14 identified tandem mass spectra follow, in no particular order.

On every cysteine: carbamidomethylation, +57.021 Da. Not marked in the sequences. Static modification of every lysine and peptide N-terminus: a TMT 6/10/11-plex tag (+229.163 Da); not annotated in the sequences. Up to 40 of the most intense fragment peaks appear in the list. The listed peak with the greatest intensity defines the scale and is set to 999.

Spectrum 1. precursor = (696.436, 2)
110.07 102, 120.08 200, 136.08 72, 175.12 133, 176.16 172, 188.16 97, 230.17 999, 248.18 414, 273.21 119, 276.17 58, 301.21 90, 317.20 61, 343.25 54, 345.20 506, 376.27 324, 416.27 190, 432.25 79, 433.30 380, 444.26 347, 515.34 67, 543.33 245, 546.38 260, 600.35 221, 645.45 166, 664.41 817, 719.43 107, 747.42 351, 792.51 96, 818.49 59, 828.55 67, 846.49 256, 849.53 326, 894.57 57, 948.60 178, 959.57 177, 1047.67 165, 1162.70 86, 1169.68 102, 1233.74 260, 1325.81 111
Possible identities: {"DVVGFVIGK": 0.99}
Bonds covered: 8 of 8; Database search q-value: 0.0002
Fragment annotation:
y1: 376.27
y2: 433.30
y3: 546.38
y4: 645.45
y5: 792.51
y6: 849.53
y7: 948.60
y8: 1047.67
b1: 345.20
b2: 444.26
b3: 543.33
b4: 600.35
b5: 747.42
b6: 846.49
b7: 959.57
a1: 317.20
a2: 416.27
a3: 515.34
a5: 719.43
a6: 818.49
Imm-F: 120.08
cleaved tag: 230.17

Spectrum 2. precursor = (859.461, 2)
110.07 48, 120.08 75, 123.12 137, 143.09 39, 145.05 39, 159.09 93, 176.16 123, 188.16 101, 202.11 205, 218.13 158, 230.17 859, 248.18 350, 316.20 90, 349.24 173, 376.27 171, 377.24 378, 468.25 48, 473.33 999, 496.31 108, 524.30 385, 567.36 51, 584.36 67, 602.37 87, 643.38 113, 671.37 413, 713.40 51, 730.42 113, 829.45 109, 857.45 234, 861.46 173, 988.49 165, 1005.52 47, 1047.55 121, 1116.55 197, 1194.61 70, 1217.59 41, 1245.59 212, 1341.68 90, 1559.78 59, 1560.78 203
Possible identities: {"FFFWMQEPK": 0.99}
Bonds covered: 8 of 8; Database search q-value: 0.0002
Fragment annotation:
y1: 376.27
y2: 473.33
y3: 602.37
y4: 730.42
y5: 861.46
y6: 1047.55
y7: 1194.61
y8: 1341.68
b1: 377.24
b2: 524.30
b3: 671.37
b4: 857.45
b5: 988.49
b6: 1116.55
b7: 1245.59
y3-H2O: 584.36
y4-NH3: 713.40
a1: 349.24
a2: 496.31
a3: 643.38
a4: 829.45
a7: 1217.59
Imm-F: 120.08
Imm-W: 159.09
cleaved tag: 230.17

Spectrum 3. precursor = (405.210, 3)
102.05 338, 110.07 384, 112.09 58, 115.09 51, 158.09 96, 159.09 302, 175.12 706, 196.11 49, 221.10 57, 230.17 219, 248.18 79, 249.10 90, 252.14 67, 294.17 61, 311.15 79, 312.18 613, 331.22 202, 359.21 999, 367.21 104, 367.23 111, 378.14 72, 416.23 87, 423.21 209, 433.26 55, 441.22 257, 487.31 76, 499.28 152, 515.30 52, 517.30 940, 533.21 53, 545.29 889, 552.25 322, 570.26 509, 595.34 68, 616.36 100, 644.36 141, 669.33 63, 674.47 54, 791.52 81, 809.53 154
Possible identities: {"EWVEEHR": 0.99}
Bonds covered: 6 of 6; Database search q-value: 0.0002
Fragment annotation:
y1: 175.12
y2: 312.18
y3: 441.22
y4: 570.26
y5: 669.33
b1: 359.21
b2: 545.29
b3: 644.36
y1-NH3: 158.09
y2-H2O: 294.17
y3-H2O: 423.21
y4-H2O: 552.25
a1: 331.22
a2: 517.30
a3: 616.36
Imm-E: 102.05
Imm-H: 110.07
Imm-R-NH3: 112.09
Imm-W: 159.09
cleaved tag: 230.17

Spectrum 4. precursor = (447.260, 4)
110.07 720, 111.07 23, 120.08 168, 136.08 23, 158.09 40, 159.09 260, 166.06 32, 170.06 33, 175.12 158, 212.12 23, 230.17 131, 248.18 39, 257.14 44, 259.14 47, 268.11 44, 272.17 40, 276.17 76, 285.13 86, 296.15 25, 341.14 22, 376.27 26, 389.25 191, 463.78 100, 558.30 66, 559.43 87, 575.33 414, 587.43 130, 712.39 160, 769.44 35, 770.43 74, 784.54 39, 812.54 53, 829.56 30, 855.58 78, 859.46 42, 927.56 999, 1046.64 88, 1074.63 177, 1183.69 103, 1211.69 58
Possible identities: {"KPQDFHWLTR": 0.99}
Bonds covered: 8 of 9; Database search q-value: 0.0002
Fragment annotation:
y1: 175.12
y2: 276.17
y3: 389.25
y4: 575.33
y5: 712.39
y6: 859.46
b1: 587.43
b3: 812.54
b4: 927.56
b5: 1074.63
b6: 1211.69
y1-NH3: 158.09
y2-NH3: 259.14
y4-NH3: 558.30
a1: 559.43
a3: 784.54
a5: 1046.64
a6: 1183.69
FH-CO internal: 257.14
FH internal: 285.13
PQD internal: 341.14
Imm-H: 110.07
Imm-F: 120.08
Imm-W: 159.09
cleaved tag: 230.17
Imm-H+i: 111.07

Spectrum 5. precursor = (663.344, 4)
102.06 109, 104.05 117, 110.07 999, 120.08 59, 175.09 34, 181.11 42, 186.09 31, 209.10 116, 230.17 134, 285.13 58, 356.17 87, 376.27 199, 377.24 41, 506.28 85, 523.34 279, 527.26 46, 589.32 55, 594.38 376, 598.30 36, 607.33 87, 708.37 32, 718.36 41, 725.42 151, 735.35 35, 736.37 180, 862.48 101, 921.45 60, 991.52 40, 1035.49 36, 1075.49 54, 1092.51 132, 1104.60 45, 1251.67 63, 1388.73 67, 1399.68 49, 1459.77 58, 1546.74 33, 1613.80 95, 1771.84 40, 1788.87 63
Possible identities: {"FETEANNGVAHFLEHMAFK": 0.99}
Bonds covered: 17 of 18; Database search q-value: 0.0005
Fragment annotation:
y1: 376.27
y2: 523.34
y3: 594.38
y4: 725.42
y5: 862.48
y6: 991.52
y7: 1104.60
y8: 1251.67
y9: 1388.73
y10: 1459.77
b1: 377.24
b2: 506.28
b3: 607.33
b4: 736.37
b6: 921.45
b7: 1035.49
b8: 1092.51
b11: 1399.68
b12: 1546.74
b14: 1788.87
b3-H2O: 589.32
b4-H2O: 718.36
b8-NH3: 1075.49
b14-NH3: 1771.84
a4: 708.37
AH-CO internal: 181.11
AN internal: 186.09
AH internal: 209.10
HF internal: 285.13
AHF internal: 356.17
HFLE internal: 527.26
Imm-E: 102.06
Imm-M: 104.05
Imm-H: 110.07
Imm-F: 120.08
cleaved tag: 230.17

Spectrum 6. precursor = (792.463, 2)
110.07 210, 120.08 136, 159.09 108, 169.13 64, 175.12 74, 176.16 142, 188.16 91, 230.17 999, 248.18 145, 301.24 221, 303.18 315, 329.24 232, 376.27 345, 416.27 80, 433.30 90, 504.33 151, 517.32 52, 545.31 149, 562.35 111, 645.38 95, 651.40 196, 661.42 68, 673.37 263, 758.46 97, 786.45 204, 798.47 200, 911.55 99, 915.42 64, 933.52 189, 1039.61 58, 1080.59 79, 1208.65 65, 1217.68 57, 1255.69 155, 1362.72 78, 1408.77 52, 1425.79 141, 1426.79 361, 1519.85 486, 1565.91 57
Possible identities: {"VSEQLFFQK": 0.99}
Bonds covered: 8 of 8; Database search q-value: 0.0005
Fragment annotation:
y1: 376.27
y2: 504.33
y3: 651.40
y4: 798.47
y5: 911.55
y6: 1039.61
y8: 1255.69
b1: 329.24
b2: 416.27
b3: 545.31
b4: 673.37
b5: 786.45
b6: 933.52
b7: 1080.59
b8: 1208.65
a1: 301.24
a3: 517.32
a4: 645.38
a5: 758.46
Imm-F: 120.08
cleaved tag: 230.17

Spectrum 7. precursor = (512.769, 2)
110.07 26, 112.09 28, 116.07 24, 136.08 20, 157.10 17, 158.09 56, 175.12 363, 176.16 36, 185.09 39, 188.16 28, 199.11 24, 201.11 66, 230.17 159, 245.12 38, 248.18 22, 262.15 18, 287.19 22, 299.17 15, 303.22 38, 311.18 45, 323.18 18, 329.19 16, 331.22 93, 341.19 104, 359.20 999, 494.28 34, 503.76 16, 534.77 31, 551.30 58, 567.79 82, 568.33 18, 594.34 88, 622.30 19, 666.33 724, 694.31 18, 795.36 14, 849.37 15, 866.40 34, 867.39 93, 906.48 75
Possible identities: {"TYGDPSR": 0.99}
Bonds covered: 6 of 6; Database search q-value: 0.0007
Fragment annotation:
y1: 175.12
y2: 262.15
y3: 359.20
y6: 694.31
b1: 331.22
b2: 494.28
b3: 551.30
b4: 666.33
y1-NH3: 158.09
y2-NH3: 245.12
y3-H2O: 341.19
a1: 303.22
prec-H2O²⁺: 503.76
PS-CO internal: 157.10
PS internal: 185.09
Imm-R-NH3: 112.09
Imm-Y: 136.08
cleaved tag: 230.17

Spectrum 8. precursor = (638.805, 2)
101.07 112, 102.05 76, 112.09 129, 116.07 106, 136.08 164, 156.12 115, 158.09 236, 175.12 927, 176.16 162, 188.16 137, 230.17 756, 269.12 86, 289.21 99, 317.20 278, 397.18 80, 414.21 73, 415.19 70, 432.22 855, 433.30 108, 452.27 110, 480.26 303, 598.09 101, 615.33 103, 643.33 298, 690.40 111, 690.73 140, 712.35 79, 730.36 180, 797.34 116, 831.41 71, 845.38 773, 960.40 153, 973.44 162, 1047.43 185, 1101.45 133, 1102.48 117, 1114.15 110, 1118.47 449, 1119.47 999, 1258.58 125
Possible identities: {"SYYSDQER": 0.99}
Bonds covered: 7 of 7; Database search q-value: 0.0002
Fragment annotation:
y1: 175.12
y3: 432.22
y6: 797.34
y7: 960.40
b1: 317.20
b2: 480.26
b3: 643.33
b4: 730.36
b5: 845.38
b6: 973.44
b7: 1102.48
y1-NH3: 158.09
y3-H2O: 414.21
y3-NH3: 415.19
b4-H2O: 712.35
a1: 289.21
a2: 452.27
a3: 615.33
Imm-Q: 101.07
Imm-E: 102.05
Imm-R-NH3: 112.09
Imm-Y: 136.08
cleaved tag: 230.17

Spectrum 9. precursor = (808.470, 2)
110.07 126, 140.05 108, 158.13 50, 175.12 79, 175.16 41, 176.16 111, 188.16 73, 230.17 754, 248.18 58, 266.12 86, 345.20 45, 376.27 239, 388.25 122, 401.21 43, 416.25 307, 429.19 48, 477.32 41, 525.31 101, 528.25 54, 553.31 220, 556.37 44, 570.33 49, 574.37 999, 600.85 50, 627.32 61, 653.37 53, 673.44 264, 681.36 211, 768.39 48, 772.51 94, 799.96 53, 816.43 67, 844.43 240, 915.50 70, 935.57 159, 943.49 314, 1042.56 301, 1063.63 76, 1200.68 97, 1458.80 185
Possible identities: {"WHQYVVPTK": 0.99}
Bonds covered: 8 of 8; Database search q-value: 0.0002
Fragment annotation:
y1: 376.27
y2: 477.32
y3: 574.37
y4: 673.44
y5: 772.51
y6: 935.57
y7: 1063.63
y8: 1200.68
y8²⁺: 600.85
b1: 416.25
b2: 553.31
b3: 681.36
b4: 844.43
b5: 943.49
b6: 1042.56
y3-H2O: 556.37
a1: 388.25
a2: 525.31
a3: 653.37
a4: 816.43
a5: 915.50
prec-NH3²⁺: 799.96
HQ internal: 266.12
HQY internal: 429.19
HQYV internal: 528.25
Imm-H: 110.07
cleaved tag: 230.17

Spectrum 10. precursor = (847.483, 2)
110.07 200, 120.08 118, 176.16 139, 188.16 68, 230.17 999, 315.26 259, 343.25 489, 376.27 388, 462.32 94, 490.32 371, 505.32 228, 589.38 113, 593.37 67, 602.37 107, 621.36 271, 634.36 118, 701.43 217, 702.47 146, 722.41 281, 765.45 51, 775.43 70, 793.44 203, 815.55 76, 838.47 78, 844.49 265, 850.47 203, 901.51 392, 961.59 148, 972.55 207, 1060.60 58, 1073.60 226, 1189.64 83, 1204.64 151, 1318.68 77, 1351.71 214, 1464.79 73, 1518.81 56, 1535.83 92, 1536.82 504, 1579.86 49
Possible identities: {"LFMTAGPLEEK": 0.99}
Bonds covered: 9 of 10; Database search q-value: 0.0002
Fragment annotation:
y1: 376.27
y2: 505.32
y3: 634.36
y5: 844.49
y6: 901.51
y7: 972.55
y8: 1073.60
y9: 1204.64
y10: 1351.71
b1: 343.25
b2: 490.32
b3: 621.36
b4: 722.41
b5: 793.44
b6: 850.47
b8: 1060.60
b9: 1189.64
b10: 1318.68
b5-H2O: 775.43
a1: 315.26
a2: 462.32
a3: 593.37
a5: 765.45
prec-H2O²⁺: 838.47
Imm-F: 120.08
cleaved tag: 230.17

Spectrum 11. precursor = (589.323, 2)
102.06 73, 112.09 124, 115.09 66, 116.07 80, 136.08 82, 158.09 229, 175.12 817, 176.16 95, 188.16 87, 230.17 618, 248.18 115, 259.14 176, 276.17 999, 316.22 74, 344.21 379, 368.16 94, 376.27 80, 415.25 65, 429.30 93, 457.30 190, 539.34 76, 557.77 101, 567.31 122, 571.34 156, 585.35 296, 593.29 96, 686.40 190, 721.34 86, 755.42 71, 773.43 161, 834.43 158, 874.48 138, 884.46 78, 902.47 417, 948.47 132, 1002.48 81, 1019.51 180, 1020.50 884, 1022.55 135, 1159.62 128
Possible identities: {"NLQTSETR": 0.99}
Bonds covered: 7 of 7; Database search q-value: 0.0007
Fragment annotation:
y1: 175.12
y2: 276.17
y5: 593.29
y6: 721.34
y7: 834.43
b1: 344.21
b2: 457.30
b3: 585.35
b4: 686.40
b5: 773.43
b6: 902.47
y1-NH3: 158.09
y2-NH3: 259.14
b5-H2O: 755.42
b6-H2O: 884.46
a1: 316.22
a2: 429.30
a6: 874.48
Imm-E: 102.06
Imm-R-NH3: 112.09
cleaved tag: 230.17

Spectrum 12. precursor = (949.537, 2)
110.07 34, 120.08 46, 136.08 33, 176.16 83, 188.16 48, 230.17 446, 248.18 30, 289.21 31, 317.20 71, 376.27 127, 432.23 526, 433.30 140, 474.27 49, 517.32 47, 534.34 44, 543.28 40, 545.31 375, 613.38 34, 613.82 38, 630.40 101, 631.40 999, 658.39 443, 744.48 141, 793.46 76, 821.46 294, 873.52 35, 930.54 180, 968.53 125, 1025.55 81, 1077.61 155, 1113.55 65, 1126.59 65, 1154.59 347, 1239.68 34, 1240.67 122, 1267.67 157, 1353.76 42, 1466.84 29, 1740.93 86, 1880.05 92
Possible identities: {"SDLLYFGEIPTGK": 0.99}
Bonds covered: 12 of 12; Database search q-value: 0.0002
Fragment annotation:
y1: 376.27
y2: 433.30
y3: 534.34
y4: 631.40
y5: 744.48
y6: 873.52
y7: 930.54
y8: 1077.61
y9: 1240.67
y10: 1353.76
y11: 1466.84
b1: 317.20
b2: 432.23
b3: 545.31
b4: 658.39
b5: 821.46
b6: 968.53
b7: 1025.55
b8: 1154.59
b9: 1267.67
y4-H2O: 613.38
a1: 289.21
a3: 517.32
a4: 630.40
a5: 793.46
a8: 1126.59
a9: 1239.68
Imm-F: 120.08
Imm-Y: 136.08
cleaved tag: 230.17

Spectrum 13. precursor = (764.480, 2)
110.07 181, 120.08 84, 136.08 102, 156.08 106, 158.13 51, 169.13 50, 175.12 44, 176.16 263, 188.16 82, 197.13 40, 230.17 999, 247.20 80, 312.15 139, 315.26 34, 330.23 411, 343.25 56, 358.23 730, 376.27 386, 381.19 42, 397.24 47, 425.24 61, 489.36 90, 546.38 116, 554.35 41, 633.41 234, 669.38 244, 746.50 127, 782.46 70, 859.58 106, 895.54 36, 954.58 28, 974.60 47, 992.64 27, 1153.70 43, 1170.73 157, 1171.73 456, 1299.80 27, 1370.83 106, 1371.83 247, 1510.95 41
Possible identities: {"QPVDIISGLK": 0.99}
Bonds covered: 8 of 9; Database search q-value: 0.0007
Fragment annotation:
y1: 376.27
y2: 489.36
y3: 546.38
y4: 633.41
y5: 746.50
y6: 859.58
y7: 974.60
y9: 1170.73
b1: 358.23
b3: 554.35
b4: 669.38
b5: 782.46
b6: 895.54
y9-NH3: 1153.70
a1: 330.23
PV-CO internal: 169.13
PV internal: 197.13
PVD internal: 312.15
PVDI internal: 425.24
cleaved tag: 230.17

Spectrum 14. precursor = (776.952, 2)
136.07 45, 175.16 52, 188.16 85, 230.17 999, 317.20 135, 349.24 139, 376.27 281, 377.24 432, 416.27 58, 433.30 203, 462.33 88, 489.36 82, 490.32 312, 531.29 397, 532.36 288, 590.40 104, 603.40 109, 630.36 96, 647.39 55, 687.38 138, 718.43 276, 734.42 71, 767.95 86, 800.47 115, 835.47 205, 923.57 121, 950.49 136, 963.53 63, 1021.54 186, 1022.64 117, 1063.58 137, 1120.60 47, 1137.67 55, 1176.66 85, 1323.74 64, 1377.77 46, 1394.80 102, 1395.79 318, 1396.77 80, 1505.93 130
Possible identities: {"FIIDTSDVGK": 0.99}
Bonds covered: 9 of 9; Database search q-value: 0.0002
Fragment annotation:
y1: 376.27
y2: 433.30
y3: 532.36
y4: 647.39
y5: 734.42
y6: 835.47
y7: 950.49
y8: 1063.58
y9: 1176.66
b1: 377.24
b2: 490.32
b3: 603.40
b4: 718.43
b7: 1021.54
b8: 1120.60
y2-NH3: 416.27
y4-NH3: 630.36
a1: 349.24
a2: 462.33
cleaved tag: 230.17

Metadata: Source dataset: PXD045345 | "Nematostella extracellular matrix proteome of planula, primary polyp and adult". The sample was obtained from Nematostella vectensis. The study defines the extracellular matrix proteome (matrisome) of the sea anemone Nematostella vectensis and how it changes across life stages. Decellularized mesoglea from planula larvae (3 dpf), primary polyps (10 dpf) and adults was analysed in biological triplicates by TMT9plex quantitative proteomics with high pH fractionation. The proteins underwent trypsin digestion. Run on Q Exactive.